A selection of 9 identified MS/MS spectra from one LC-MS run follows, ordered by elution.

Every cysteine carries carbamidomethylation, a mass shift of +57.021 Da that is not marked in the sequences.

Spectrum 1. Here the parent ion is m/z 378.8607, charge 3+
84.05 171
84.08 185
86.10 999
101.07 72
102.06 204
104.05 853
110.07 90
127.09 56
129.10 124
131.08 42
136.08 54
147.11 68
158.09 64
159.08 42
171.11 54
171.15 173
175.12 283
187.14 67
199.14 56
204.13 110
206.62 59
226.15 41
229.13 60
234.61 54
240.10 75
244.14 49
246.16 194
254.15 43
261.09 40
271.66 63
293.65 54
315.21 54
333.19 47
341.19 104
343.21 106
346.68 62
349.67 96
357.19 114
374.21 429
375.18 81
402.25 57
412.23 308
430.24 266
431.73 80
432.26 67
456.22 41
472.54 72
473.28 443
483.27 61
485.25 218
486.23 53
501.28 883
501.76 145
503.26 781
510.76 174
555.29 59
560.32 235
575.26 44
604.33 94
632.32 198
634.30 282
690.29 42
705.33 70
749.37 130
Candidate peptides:
  RSVSAMEQAR | 99%
Labelled peaks: 501.28 -> b5; 104.05 -> imm(M); 503.26 -> y4; 473.28 -> a5; 374.21 -> y3; 412.23 -> b4-H2O; 175.12 -> y1; 634.30 -> y5; 430.24 -> b4; 485.25 -> y4-H2O; 102.06 -> imm(E); 632.32 -> b6; 246.16 -> y2; 84.05 -> imm(E-H2O); 357.19 -> y3-NH3; 343.21 -> b3; 604.33 -> a6; 101.07 -> imm(Q); 705.33 -> y6; 158.09 -> y1-NH3; 483.27 -> b5-H2O; 229.13 -> y2-NH3; 206.62 -> b4-H2O^2; 402.25 -> a4; 315.21 -> a3; 486.23 -> y4-NH3; 244.14 -> b2; 159.08 -> int(SA); 131.08 -> int(SA-CO); 261.09 -> int(ME)

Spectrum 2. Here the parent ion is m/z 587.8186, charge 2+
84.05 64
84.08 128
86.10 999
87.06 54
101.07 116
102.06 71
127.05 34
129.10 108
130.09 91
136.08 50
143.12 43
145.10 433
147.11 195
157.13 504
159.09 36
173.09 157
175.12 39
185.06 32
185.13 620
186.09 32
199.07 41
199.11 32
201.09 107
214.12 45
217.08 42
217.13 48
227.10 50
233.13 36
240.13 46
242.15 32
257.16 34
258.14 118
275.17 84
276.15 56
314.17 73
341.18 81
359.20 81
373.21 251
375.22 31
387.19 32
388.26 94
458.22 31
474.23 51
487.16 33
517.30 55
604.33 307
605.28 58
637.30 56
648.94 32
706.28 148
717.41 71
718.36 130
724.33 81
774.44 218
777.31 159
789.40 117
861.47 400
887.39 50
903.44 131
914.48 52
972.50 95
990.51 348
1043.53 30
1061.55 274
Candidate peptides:
  IAESGISELQK | 99%
Labelled peaks: 86.10 -> imm(L/I); 185.13 -> b2; 157.13 -> a2; 861.47 -> y8; 990.51 -> y9; 604.33 -> y5; 1061.55 -> y10; 774.44 -> y7; 147.11 -> y1; 173.09 -> int(AE-CO); 84.08 -> imm(K-NH3); 258.14 -> y2-NH3; 101.07 -> imm(Q); 129.10 -> y1-H2O; 201.09 -> int(AE); 972.50 -> y9-H2O; 388.26 -> y3; 130.09 -> y1-NH3; 275.17 -> y2; 314.17 -> b3; 102.06 -> imm(E); 717.41 -> y6; 84.05 -> imm(E-H2O); 517.30 -> y4; 217.08 -> int(ES); 199.07 -> int(ES-H2O); 257.16 -> y2-H2O; 387.19 -> int(ESGI); 242.15 -> int(LQ); 458.22 -> b5; 1043.53 -> y10-H2O

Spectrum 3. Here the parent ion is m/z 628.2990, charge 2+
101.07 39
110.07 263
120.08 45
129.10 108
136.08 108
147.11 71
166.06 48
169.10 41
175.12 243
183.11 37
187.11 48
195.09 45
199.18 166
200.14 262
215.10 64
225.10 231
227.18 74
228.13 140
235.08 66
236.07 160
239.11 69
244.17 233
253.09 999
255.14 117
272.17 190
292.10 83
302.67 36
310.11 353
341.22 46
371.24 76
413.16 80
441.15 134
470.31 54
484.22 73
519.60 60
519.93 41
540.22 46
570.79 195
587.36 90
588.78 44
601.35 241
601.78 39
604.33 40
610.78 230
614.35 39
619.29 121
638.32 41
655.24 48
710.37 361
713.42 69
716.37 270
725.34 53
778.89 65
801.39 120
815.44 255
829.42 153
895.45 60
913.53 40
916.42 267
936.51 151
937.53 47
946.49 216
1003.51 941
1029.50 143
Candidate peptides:
  DHGMVDMVVPR | 99%
Labelled peaks: 253.09 -> b2; 1003.51 -> y9; 310.11 -> b3; 716.37 -> y6; 110.07 -> imm(H); 815.44 -> y7; 175.12 -> y1; 601.35 -> y5; 225.10 -> a2; 946.49 -> y8; 570.79 -> y10^2; 272.17 -> y2; 441.15 -> b4; 619.29 -> p-H2O^2; 255.14 -> y2-NH3; 292.10 -> b3-H2O; 413.16 -> a4; 371.24 -> y3; 235.08 -> b2-H2O; 215.10 -> int(VD); 470.31 -> y4; 187.11 -> int(VD-CO); 540.22 -> b5; 195.09 -> int(HG)

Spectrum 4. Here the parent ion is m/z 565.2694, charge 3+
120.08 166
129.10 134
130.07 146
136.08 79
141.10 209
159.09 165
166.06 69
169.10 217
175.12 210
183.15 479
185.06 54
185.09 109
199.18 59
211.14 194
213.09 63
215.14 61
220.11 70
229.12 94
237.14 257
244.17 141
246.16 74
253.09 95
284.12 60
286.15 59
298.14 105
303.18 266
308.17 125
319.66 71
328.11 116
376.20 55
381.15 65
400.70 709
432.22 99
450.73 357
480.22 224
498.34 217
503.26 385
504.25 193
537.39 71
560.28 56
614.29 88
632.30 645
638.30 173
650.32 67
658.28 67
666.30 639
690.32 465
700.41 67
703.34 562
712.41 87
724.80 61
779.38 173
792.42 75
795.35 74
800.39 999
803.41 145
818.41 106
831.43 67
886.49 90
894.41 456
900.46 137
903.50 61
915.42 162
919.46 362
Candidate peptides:
  VHAGDWLDPAEAEQR | 99%
Labelled peaks: 800.39 -> y7; 400.70 -> y7^2; 632.30 -> y5; 666.30 -> b6; 703.34 -> y6; 894.41 -> b8; 503.26 -> y4; 303.18 -> y2; 237.14 -> b2; 480.22 -> b5; 169.10 -> int(PA); 175.12 -> y1; 141.10 -> int(PA-CO); 779.38 -> b7; 638.30 -> a6; 159.09 -> imm(W); 915.42 -> y8; 308.17 -> b3; 185.09 -> int(DP-CO); 298.14 -> int(PAE); 432.22 -> y3; 229.12 -> int(LD); 614.29 -> y5-H2O; 381.15 -> int(HAGD); 213.09 -> int(DP); 284.12 -> int(DPA); 286.15 -> y2-NH3
Probable co-eluting peptide: DDPLWEEAR, 2+, precursor 565.76. Ions: 246.16 -> y2; 328.11 -> b3; 690.32 -> y5; 803.41 -> y6; 900.46 -> y7

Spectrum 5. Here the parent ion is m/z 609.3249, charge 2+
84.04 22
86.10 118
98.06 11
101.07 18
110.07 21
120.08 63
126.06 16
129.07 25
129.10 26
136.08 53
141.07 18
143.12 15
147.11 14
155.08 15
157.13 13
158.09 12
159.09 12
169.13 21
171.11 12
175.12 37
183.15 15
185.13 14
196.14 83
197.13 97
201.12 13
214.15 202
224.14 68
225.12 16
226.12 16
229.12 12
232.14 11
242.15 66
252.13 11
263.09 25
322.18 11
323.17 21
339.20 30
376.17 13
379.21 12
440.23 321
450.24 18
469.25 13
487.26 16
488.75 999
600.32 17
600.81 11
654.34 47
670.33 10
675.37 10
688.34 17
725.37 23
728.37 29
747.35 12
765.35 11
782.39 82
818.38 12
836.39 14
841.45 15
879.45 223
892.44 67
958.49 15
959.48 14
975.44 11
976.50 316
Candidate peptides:
  QLPPGAGFAGFR | 99%
Labelled peaks: 488.75 -> y10^2; 440.23 -> y9^2; 976.50 -> y10; 879.45 -> y9; 214.15 -> a2; 86.10 -> imm(L/I); 782.39 -> y8; 224.14 -> b2-H2O; 242.15 -> b2; 120.08 -> imm(F); 654.34 -> y6; 175.12 -> y1; 339.20 -> b3; 129.07 -> int(GA); 725.37 -> y7; 84.04 -> imm(Q-NH3); 323.17 -> int(PPGA); 101.07 -> a1; 450.24 -> y4; 600.32 -> p-H2O^2; 225.12 -> b2-NH3; 226.12 -> int(PGA); 155.08 -> int(PG); 959.48 -> y10-NH3; 379.21 -> y3; 158.09 -> y1-NH3; 252.13 -> int(PPG); 322.18 -> b3-NH3; 600.81 -> p-NH3^2

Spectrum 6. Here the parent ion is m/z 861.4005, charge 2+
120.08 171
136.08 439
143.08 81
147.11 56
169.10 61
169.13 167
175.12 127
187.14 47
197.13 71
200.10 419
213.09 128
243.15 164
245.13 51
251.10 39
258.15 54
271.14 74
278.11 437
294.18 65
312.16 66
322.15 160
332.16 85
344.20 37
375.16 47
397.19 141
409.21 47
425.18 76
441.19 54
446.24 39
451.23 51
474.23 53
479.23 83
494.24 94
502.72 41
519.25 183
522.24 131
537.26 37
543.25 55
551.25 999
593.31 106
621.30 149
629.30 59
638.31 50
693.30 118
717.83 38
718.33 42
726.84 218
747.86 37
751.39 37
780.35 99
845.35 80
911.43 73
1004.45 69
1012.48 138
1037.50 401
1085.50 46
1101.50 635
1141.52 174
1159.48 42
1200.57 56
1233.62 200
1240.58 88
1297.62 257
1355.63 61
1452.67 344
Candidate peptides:
  GGYFPVPPVDAGQDM[+15.9949]R | 99%
Labelled peaks: 551.25 -> y10^2; 1101.50 -> y10; 136.08 -> imm(Y); 278.11 -> b3; 1037.50 -> y10-CH4SO; 1297.62 -> y12; 1233.62 -> y12-CH4SO; 519.25 -> y10-CH4SO^2; 120.08 -> imm(F); 169.13 -> int(PV-CO); 322.15 -> y2; 621.30 -> b6; 397.19 -> a4; 522.24 -> b5; 175.12 -> y1; 693.30 -> y6; 593.31 -> a6; 494.24 -> a5; 425.18 -> b4; 197.13 -> int(PV); 1004.45 -> y9; 312.16 -> int(PVD); 294.18 -> int(PVP); 629.30 -> y6-CH4SO; 1200.57 -> y11; 258.15 -> y2-CH4SO; 245.13 -> int(FP); 409.21 -> int(PPVD); 502.72 -> y9^2; 344.20 -> int(FPV)

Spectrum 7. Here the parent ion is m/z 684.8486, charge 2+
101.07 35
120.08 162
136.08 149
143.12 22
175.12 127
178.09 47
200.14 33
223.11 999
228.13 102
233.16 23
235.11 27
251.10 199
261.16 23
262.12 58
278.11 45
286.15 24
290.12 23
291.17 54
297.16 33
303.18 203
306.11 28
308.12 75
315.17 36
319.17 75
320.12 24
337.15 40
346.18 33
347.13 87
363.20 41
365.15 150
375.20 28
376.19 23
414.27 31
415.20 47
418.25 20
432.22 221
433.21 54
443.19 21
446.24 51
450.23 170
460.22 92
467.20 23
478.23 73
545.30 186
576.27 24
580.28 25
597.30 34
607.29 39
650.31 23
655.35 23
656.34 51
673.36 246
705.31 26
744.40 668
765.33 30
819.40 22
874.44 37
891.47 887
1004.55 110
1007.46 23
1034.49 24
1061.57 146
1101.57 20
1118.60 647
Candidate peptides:
  SYGGLFAQIEQR | 99%
Labelled peaks: 223.11 -> a2; 891.47 -> y7; 744.40 -> y6; 1118.60 -> y10; 673.36 -> y5; 432.22 -> y3; 303.18 -> y2; 251.10 -> b2; 545.30 -> y4; 450.23 -> a5; 120.08 -> imm(F); 365.15 -> b4; 136.08 -> imm(Y); 1061.57 -> y9; 175.12 -> y1; 1004.55 -> y8; 228.13 -> int(GGL); 460.22 -> b5-H2O; 347.13 -> b4-H2O; 308.12 -> b3; 478.23 -> b5; 446.24 -> y7^2; 656.34 -> y5-NH3; 415.20 -> y3-NH3; 278.11 -> int(YGG); 337.15 -> a4; 607.29 -> b6-H2O; 874.44 -> y7-NH3; 101.07 -> imm(Q); 375.20 -> int(GGLF); 286.15 -> y2-NH3; 655.35 -> y5-H2O; 290.12 -> b3-H2O; 261.16 -> int(LF); 233.16 -> int(LF-CO); 1101.57 -> y10-NH3

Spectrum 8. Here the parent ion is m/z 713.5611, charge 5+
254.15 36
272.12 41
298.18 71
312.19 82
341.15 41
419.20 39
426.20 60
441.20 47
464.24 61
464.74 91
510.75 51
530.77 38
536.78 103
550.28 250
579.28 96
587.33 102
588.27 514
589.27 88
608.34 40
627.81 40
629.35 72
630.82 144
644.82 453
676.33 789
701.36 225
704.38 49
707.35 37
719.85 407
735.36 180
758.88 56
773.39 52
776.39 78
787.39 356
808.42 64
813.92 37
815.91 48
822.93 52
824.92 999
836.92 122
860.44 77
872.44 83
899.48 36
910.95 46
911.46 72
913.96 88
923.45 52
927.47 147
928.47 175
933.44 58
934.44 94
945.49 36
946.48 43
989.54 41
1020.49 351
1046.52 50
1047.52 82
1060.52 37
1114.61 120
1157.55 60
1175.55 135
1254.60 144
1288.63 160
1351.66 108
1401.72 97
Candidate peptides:
  AHELHFPLDDIIDGVATAPLSPPHPDFVQAMGR | 99%
Labelled peaks: 824.92 -> y15^2; 676.33 -> y12^2; 588.27 -> b10^2; 644.82 -> b11^2; 719.85 -> y13^2; 787.39 -> b14^2; 1020.49 -> y9; 550.28 -> y15^3; 701.36 -> b12^2; 735.36 -> b6; 1288.63 -> b11; 1254.60 -> y11; 1175.55 -> b10; 836.92 -> b15^2; 1351.66 -> y12; 1401.72 -> b12; 579.28 -> y10^2; 913.96 -> b17-H2O^2; 872.44 -> b16^2; 776.39 -> y14^2; 860.44 -> y16^2; 911.46 -> y26^3; 298.18 -> int(PLS); 808.42 -> y7; 1157.55 -> y10; 758.88 -> b13^2; 510.75 -> y9^2; 815.91 -> y15-H2O^2; 441.20 -> int(PLDD); 910.95 -> y17^2; 946.48 -> y18^2; 272.12 -> int(DGV); 627.81 -> y11^2; 419.20 -> int(SPPH); 530.77 -> b9^2; 1060.52 -> b9; 945.49 -> b8
Probable co-eluting peptide: LPEGEYPFIYPQDPFAPR, 3+, precursor 712.69. Ions: 587.33 -> y5; 927.47 -> y8; 933.44 -> b8; 1046.52 -> b9

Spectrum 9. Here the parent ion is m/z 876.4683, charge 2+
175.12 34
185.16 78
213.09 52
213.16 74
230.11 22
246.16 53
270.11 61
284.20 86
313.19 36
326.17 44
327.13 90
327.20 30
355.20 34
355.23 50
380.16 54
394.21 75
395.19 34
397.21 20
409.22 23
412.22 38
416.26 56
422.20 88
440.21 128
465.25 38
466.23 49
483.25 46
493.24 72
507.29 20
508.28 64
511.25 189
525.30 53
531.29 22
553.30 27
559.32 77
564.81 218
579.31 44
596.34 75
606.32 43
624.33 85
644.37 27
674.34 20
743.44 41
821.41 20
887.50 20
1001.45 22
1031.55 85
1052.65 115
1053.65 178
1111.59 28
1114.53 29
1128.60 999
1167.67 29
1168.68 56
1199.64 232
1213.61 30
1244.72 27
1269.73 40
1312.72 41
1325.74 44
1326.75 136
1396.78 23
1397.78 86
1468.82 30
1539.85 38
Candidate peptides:
  IGGPDLAPPLFDAIEAR | 99%
Labelled peaks: 1128.60 -> y10; 1199.64 -> y11; 564.81 -> y10^2; 440.21 -> b5; 327.13 -> int(GGPD); 422.20 -> b5-H2O; 1031.55 -> y9; 624.33 -> b7; 559.32 -> y5; 596.34 -> a7; 270.11 -> int(GPD); 246.16 -> y2; 525.30 -> a6; 213.09 -> int(PD); 326.17 -> int(PDL); 606.32 -> b7-H2O; 1312.72 -> y12; 175.12 -> y1; 1111.59 -> y10-NH3; 553.30 -> b6; 821.41 -> y7; 397.21 -> int(PDLA); 674.34 -> y6

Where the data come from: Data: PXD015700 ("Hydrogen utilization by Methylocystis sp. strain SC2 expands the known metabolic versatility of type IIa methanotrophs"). Biological source: Methylocystis hydrogenophila. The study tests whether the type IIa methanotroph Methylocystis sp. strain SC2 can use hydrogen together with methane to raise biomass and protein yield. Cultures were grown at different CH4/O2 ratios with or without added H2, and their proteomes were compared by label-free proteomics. Enzyme: trypsin. The instrument was Q Exactive.